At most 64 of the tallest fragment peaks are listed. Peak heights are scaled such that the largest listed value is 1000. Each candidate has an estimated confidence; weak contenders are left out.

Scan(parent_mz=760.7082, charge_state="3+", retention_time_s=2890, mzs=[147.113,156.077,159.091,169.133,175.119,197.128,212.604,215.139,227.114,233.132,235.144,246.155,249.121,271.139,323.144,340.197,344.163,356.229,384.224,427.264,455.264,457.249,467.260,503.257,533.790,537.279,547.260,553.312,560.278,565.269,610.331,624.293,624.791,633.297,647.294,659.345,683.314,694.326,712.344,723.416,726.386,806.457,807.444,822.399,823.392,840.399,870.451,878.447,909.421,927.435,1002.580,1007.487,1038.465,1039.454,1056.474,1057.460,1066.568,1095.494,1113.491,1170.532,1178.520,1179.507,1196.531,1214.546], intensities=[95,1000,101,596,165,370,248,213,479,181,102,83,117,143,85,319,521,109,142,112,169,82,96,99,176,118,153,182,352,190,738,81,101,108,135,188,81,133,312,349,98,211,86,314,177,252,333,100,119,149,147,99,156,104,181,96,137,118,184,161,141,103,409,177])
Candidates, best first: {"ELANHFQSEGTPVM[Oxidation]IGGGVLAH": "99%"}
PTMs: oxidation on M14; Formula: C99H154N28O32S; Calculated monoisotopic mass: 2279.1005 Da; Matched intensity: 71%; Bonds covered: 14 of 21; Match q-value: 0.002; Species: Homo sapiens; Observed mass: 2279.103 Da; Cleavage: one end was not made by the enzyme; Order taken from the database: E1-H5, P12-V13, G17-V19
Fragment assignments: 156.077 is y1; 169.133 is internal PV-CO; 197.128 is internal PV; 215.139 is a2; 227.114 is y2; 271.139 is internal GGGV; 323.144 is internal ANH; 340.197 is y3; 344.163 is internal PVM[Oxidation]; 457.249 is internal PVM[Oxidation]I; 533.790 is y11(2+); 537.279 is a5; 547.260 is b5-H2O; 553.312 is y6; 565.269 is b5; 610.331 is y7; 647.294 is b12-H2O(2+); 694.326 is b6-H2O; 712.344 is b6; 723.416 is y8; 806.457 is y9-CH4SO; 822.399 is b7-H2O; 840.399 is b7; 870.451 is y9; 909.421 is b8-H2O; 927.435 is b8; 1002.580 is y11-CH4SO; 1038.465 is b9-H2O; 1039.454 is b9-NH3; 1056.474 is b9; 1066.568 is y11; 1095.494 is b10-H2O; 1113.491 is b10; 1196.531 is b11-H2O; 1214.546 is b11

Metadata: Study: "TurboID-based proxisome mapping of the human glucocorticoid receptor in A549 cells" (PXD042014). The sample is from Homo sapiens. Sample details: strain: A549; material: cells; extract: streptavidin pull-down of biotinylated proteins. Protein cleavage by trypsin. MS instrument: Q Exactive HF | fragmentation: HCD.